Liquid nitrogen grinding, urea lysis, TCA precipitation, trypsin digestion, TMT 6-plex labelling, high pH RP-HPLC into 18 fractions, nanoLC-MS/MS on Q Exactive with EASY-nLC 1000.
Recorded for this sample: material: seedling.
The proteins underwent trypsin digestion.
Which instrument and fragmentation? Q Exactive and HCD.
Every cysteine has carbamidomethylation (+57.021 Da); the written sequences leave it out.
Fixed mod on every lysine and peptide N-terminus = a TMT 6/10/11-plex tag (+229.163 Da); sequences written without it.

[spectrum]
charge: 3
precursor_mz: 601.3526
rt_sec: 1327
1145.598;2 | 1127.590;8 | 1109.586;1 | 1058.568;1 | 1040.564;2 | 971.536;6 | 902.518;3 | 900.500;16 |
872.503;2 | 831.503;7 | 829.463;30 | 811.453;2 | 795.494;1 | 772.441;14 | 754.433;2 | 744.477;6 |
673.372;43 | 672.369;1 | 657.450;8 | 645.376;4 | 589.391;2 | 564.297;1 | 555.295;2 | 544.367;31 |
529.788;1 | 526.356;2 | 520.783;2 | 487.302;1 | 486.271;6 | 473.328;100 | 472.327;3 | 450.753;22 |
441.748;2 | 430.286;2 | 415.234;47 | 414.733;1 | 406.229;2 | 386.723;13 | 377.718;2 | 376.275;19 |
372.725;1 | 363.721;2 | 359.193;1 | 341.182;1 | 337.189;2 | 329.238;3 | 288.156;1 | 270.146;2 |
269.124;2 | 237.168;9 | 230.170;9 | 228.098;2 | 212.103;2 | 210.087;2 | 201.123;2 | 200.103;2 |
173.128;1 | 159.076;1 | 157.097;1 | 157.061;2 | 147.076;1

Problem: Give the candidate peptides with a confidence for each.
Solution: VTGGEVGAASSLAPK - 99%

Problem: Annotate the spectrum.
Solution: 157.097 = internal VG | 159.076 = internal TG | 173.128 = internal SL-28 | 200.103 = internal GAA | 201.123 = internal SL | 230.170 = intact tag | 237.168 = y2^2 | 270.146 = internal SSL-18 | 288.156 = internal SSL | 329.238 = b1 | 359.193 = internal ASSL | 376.275 = y1 | 430.286 = b2 | 473.328 = y2 | 526.356 = y3-18 | 544.367 = y3 | 645.376 = a5 | 657.450 = y4 | 673.372 = b5 | 744.477 = y5 | 754.433 = b6-18 | 772.441 = b6 | 811.453 = b7-18 | 829.463 = b7 | 872.503 = a8 | 900.500 = b8 | 971.536 = b9 | 1040.564 = b10-18 | 1058.568 = b10 | 1127.590 = b11-18 | 1145.598 = b11

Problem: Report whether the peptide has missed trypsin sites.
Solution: Count: 0.

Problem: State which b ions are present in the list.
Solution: b1, b2, b5, b6, b7, b8, b9, b10 and b11.